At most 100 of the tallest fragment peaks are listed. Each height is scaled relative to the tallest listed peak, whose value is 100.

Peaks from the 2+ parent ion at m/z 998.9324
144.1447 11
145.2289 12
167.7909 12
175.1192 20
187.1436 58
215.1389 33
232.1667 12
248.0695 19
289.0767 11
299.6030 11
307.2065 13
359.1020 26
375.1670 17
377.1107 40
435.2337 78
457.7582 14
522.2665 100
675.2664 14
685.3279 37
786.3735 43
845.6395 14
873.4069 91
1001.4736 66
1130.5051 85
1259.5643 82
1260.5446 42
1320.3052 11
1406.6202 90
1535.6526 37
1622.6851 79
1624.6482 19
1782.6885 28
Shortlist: {"TLC[Carbamidomethyl]SEFEEQSTYSPYR": "near certain, 99%"}
PTMs: carbamidomethylation on C3; Formula: C86H125N21O32S; Intensity explained: 82%; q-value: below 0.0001; Source protein: UPF0223 protein BATR1942_05095 (BATR1942_05095, A0ABN3ZB64); Protein positions: 58-73; Precursor neutral mass: 1995.850 Da; Residues whose order the peaks leave open: T1-L2, P14-Y15
Interpreted peaks: y1 175.1192, a2 187.1436, b2 215.1389, internal C[Carbamidomethyl]S 248.0695, internal C[Carbamidomethyl]SE-H2O 359.1020, b3 375.1670, internal C[Carbamidomethyl]SE 377.1107, y3 435.2337, y4 522.2665, y5 685.3279, y6 786.3735, y7 873.4069, y8 1001.4736, y9 1130.5051, y10 1259.5643, y11 1406.6202, y12 1535.6526, y13 1622.6851

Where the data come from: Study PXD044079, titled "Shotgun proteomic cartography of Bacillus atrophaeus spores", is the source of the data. This sample is of Bacillus atrophaeus ATCC 9372 origin. Conditions of this sample: strain: ATCC 9372; material: spores; extract: SDS-PAGE single band, trypsin digest. Digestion was done with trypsin. Acquisition instrument: Q Exactive HF.